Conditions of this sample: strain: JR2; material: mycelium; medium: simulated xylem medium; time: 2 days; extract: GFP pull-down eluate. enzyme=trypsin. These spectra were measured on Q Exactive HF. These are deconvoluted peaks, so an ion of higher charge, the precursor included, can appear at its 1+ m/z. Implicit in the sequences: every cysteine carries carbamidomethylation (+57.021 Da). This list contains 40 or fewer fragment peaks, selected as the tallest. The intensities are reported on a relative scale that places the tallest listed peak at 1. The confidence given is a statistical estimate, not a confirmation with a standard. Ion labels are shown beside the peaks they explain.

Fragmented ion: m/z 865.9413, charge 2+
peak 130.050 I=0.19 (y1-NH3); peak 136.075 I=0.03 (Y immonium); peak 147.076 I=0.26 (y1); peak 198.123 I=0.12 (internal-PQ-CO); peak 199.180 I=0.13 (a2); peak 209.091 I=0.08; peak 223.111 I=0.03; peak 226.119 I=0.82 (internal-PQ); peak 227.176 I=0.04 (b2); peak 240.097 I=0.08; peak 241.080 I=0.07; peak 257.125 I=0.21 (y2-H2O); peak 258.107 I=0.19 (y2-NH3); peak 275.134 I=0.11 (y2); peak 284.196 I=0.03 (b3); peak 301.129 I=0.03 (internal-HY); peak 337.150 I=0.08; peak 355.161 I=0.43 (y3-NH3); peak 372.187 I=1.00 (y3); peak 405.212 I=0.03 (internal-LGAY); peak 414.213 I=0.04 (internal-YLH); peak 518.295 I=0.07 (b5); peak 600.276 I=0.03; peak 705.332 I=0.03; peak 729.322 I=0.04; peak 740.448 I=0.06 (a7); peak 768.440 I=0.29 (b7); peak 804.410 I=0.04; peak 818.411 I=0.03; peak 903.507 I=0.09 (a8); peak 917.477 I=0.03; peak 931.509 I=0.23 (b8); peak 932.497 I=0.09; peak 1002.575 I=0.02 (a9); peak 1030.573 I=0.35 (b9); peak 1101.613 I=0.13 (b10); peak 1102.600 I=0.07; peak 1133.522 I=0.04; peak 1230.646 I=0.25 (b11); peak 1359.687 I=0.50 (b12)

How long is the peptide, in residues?
Length: 15 residues.

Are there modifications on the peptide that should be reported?
None to report.

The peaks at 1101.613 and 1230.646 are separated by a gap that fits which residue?
That is a gap of 129.033, so it matches glutamate (E) (residue mass 129.043).

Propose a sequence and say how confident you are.
LLGAYLHYVAEEPQQ
Estimated probability: 0.99

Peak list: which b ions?
b2, b3, b5, b7, b8, b9, b10, b11 and b12.

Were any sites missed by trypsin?
None present.